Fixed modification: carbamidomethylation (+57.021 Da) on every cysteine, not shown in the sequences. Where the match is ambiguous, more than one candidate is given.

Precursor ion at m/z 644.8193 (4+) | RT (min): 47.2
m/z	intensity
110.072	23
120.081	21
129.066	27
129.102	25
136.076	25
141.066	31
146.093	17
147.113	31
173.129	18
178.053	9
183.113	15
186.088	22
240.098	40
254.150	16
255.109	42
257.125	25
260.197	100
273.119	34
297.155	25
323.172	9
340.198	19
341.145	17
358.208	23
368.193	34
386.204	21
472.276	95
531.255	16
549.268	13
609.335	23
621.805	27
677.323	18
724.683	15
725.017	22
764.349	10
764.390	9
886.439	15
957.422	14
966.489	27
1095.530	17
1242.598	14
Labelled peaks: 147.11 [y1], 260.20 [y2], 472.28 [y4], 609.34 [y5], 966.49 [y8], 1095.53 [y9], 1242.60 [y10], 621.81 [y10 2+], 129.10 [y1-H2O], 677.32 [y11-NH3 2+], 141.07 [b2-H2O], 257.13 [b6-NH3 2+], 531.26 [b12-NH3 2+], 129.07 [int(GA)], 186.09 [int(GGA)], 273.12 [int(GGAS)], 110.07 [immonium H], 120.08 [immonium F], 136.08 [immonium Y]
Likeliest peptide: TGTGRGGASIYGKQFEDELHPDLK 0.90
Elemental formula: C112H174N32O38
Monoisotopic mass: 2575.2667 Da
Explained intensity: 60%
Backbone bonds with an ion: 7 of 23
Protein: Peptidyl-prolyl cis-trans isomerase-like 1 (PPIL1, Q9Y3C6)
Protein's organism: Homo sapiens
Measured neutral mass: 2575.248 Da
Order not shown by the fragments: T1-Q14, D17-L19, P21-D22

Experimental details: Sample source (organism): Homo sapiens. The sample: strain: U2OS; material: cells; extract: SUMO-modified peptides enriched; method: Q Exactive HF, fractionated; fraction: fraction 2. Ions fragmented via HCD.